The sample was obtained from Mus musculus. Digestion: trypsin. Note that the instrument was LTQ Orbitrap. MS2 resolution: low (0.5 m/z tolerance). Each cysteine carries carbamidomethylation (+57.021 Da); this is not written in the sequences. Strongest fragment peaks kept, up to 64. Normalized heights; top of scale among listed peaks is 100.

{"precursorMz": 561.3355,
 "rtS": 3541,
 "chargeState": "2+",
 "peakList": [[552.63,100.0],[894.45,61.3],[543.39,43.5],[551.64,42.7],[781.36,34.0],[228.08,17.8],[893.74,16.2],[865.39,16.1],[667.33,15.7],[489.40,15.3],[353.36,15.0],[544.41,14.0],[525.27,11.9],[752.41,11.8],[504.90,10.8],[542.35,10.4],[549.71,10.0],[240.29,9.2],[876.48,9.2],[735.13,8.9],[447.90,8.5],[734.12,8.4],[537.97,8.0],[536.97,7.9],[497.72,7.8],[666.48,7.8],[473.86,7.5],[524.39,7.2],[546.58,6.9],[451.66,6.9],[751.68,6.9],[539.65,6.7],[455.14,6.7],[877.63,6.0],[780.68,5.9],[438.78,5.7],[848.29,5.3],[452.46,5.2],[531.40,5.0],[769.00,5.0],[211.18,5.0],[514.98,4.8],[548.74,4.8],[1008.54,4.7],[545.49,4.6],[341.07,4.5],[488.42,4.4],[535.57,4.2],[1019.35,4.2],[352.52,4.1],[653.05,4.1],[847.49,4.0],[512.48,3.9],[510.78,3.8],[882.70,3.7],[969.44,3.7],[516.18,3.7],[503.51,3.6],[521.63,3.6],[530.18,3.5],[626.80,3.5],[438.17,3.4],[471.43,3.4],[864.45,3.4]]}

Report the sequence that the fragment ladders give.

The precursor has m/z 561.3355 and charge 2+, which gives a neutral mass of 1120.656 Da.

From a start of water plus a proton (19.018), the y ions read from the C-terminal end:
y? 240.29: +221.27 = an open gap
y? 353.36: +113.07 = L/I
y? 667.33: +313.97 = a gap that fits K/Q + W (order open)
y? 781.36: +114.03 = N
y? 894.45: +113.09 = L/I
y? 1008.54: +114.09 = N
From the final y ion to the whole peptide (MH+): 113.12 = L/I

b series | from N-terminus | start H+ (1.007):
b2 228.08: +227.07 = a gap that fits A + R, or K/Q + V, or L/I + N (order open)
b3 341.07: +112.99 = L/I
b4 455.14: +114.07 = N
b? 969.44: +514.30 = an open gap
Remainder from the last b ion to MH+ minus water: 134.21 = an open gap

Between the cleavages of b 969.44 and y 240.29, by the precursor mass: 87.06 = S

Together the steps give LNLN<gap 313.97>LS<gap 134.21>, with each open stretch written as its mass. Any L could be I.

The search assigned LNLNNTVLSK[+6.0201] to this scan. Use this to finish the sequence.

NTV weighs 314.159, for the gap of 313.97.
K[+6.0201] weighs 134.115, for the gap of 134.21.
The peptide's calculated mass is 1120.655 Da.

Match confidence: 99%
Peak assignments: y2+ +SK[+6.0201] = 240.29, y3+ +L = 353.36, y6+ +NTV = 667.33, y7+ +N = 781.36, y8+ +L = 894.45, y8++ = 447.90, y9+ +N = 1008.54, y9++ = 504.90, b2+ +LN = 228.08, b3+ +L = 341.07, b4+ +N = 455.14, b9+ = 969.44, y8-H2O+ = 876.48, b2-NH3+ = 211.18, b4-NH3+ = 438.17, b7-NH3+ = 752.41, b8-H2O+ = 864.45, b8-NH3+ = 865.39, p-H2O++ = 552.63, y8-H2O+ 13C = 877.63